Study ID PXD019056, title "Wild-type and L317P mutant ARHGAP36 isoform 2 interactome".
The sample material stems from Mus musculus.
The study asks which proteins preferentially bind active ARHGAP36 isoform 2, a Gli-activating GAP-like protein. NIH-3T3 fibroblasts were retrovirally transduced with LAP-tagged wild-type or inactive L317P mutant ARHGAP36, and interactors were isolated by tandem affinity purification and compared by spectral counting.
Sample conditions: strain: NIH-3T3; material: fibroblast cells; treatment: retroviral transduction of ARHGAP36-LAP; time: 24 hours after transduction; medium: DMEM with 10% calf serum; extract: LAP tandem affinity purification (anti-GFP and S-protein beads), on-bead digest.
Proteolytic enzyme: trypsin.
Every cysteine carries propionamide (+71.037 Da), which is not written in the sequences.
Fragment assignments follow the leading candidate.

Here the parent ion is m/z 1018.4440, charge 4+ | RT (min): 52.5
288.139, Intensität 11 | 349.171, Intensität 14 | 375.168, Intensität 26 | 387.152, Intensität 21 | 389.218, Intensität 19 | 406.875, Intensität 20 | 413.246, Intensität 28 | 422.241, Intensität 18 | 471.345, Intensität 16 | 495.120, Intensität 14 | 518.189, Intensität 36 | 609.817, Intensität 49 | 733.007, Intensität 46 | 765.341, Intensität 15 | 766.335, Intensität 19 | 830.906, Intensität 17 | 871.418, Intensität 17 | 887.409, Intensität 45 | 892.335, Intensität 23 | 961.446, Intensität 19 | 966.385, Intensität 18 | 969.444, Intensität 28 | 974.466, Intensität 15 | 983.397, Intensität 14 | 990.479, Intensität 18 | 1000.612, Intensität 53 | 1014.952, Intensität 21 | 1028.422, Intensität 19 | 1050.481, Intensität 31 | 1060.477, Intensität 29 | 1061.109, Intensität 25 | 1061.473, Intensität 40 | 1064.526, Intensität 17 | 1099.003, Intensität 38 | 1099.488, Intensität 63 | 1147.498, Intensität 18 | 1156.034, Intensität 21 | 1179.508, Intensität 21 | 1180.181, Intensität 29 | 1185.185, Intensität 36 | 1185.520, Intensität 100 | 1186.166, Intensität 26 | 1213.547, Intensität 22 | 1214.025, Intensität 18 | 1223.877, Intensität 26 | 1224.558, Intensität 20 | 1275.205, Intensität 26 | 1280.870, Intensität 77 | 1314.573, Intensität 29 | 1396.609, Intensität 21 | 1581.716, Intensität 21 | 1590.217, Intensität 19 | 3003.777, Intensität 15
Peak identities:
413.25 → y7++
609.82 → y10++ +TYE
406.88 → y10+++
887.41 → y14++
1050.48 → y16++ +YY
1099.00 → y17++ +P
733.01 → y17+++
1156.03 → y18++ +N
1213.55 → y19++ +D
1314.57 → y21++ +SD
1590.22 → y25++
1060.48 → y25+++
1185.19 → y28+++ +PYN
1280.87 → y31+++ +GDD
288.14 → b3 +MVG
518.19 → b5 +DD
892.34 → b8 +PYN
1147.50 → y18-NH3++
1581.72 → y25-NH3++
375.17 → internal PYN
387.15 → internal VGDD
389.22 → internal PYK
1185.52 → y28+++ iso1
Candidates, best first:
1) MVGDDPYNPYKYSDDNPYYNYYDTYERPRPGSR (confidence 0.90)
PTMs: none
Mass error: -0.5 ppm
Intensity explained: 53%
Bond coverage: 12 of 32
Protein's organism: Mus musculus